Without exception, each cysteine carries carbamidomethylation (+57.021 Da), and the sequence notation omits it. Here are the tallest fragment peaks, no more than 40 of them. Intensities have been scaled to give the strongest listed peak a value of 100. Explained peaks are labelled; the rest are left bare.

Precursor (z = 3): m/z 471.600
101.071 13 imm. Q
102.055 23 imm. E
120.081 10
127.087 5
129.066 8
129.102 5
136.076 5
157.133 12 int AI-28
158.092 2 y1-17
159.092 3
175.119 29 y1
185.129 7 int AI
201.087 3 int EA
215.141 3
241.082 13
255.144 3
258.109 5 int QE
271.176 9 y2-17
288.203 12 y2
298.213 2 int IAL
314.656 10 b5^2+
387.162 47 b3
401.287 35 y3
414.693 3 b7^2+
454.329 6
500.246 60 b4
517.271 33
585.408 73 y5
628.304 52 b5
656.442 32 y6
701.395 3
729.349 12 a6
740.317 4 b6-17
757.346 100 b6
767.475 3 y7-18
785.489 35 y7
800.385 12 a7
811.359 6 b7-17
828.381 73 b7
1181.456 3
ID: RDDLQEAIALLR
Estimated confidence: 99%
Chemical formula: C60H105N19O20
Matched intensity: 87%
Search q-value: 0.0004
Taxon: Pseudomonas aeruginosa
Measured neutral mass: 1411.778 Da
Residues whose order the peaks leave open: R1-D3, I8-A9

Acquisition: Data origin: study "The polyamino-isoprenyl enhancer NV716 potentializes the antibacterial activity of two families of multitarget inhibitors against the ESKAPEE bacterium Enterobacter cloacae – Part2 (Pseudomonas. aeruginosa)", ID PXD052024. This sample is of Pseudomonas aeruginosa BWHPSA046 origin. The proteins underwent trypsin digestion. For these measurements the instrument was Q Exactive Plus. Charge deconvolution was applied to those fragments whose charge was readable.